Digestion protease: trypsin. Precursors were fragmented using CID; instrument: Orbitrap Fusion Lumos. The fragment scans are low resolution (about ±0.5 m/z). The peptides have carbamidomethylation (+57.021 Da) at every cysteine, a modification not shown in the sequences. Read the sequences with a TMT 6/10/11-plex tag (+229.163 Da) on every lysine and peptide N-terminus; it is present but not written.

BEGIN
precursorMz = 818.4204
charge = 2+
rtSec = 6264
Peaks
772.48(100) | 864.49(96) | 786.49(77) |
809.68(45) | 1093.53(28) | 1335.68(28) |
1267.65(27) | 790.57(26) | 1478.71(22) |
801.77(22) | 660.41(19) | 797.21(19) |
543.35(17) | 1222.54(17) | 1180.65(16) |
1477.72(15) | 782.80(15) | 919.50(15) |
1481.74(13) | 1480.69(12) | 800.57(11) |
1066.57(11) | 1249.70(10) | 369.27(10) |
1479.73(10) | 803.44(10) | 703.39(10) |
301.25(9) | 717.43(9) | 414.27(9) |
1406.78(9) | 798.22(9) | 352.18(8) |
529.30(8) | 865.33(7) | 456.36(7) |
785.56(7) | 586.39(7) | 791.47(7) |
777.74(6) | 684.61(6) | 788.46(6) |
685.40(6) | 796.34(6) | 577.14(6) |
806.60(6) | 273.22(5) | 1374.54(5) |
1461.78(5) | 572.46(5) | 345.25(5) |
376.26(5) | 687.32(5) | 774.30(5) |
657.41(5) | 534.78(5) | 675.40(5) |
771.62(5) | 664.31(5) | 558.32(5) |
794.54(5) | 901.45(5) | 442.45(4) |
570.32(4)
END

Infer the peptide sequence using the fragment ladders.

Neutral mass 1634.826 Da (precursor m/z 818.4204, 2+).

y ladder, read from the C-terminal end, beginning with water plus a proton (19.018):
y? 369.27: +350.25 = residues not identified by this step
y? 456.36: +87.09 = S
y? 570.32: +113.96 = N
y? 717.43: +147.11 = F
y? 864.49: +147.06 = F
y? 1093.53: +229.04 = a gap that could be D + N, or Q + T
y? 1222.54: +129.01 = E
y? 1335.68: +113.14 = L/I
From the end of the y ladder to the whole peptide (MH+): 300.15 = A with the terminal +229.16

Take a proton (1.007) as the start and read the b series from the N-terminus:
b1 301.25: +300.24 = A with the terminal +229.16
b2 414.27: +113.02 = L/I
b3 543.35: +129.08 = E
b4 657.41: +114.06 = N
b5 772.48: +115.07 = D
b6 919.50: +147.02 = F
b7 1066.57: +147.07 = F
b8 1180.65: +114.08 = N
b9 1267.65: +87.00 = S
b11 1461.78: +194.13 = a gap that could be G + H, or P + P
MH+ less water exceeds the last b ion by 156.04, corresponding to R

The steps fix ALENDFFNS{194.13}R, where a mass stands for residues that they leave open. Leu and Ile weigh the same, so both are written L.

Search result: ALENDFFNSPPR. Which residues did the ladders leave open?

194.13: PP, 194.106 by calculation
Its calculated mass is 1634.826 Da, and the precursor gives 1634.826.

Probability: 99%
Assigned peaks:
273.22	a1
301.25	b1
352.18	y3-NH3
369.27	y3
414.27	b2
456.36	y4
543.35	b3
570.32	y5
657.41	b4
717.43	y6
772.48	b5
809.68	precursor-H2O++
864.49	y7
865.33	y7 13C
901.45	b6-H2O
919.50	b6
1066.57	b7
1093.53	y9
1180.65	b8
1222.54	y10
1249.70	b9-H2O
1267.65	b9
1335.68	y11
1461.78	b11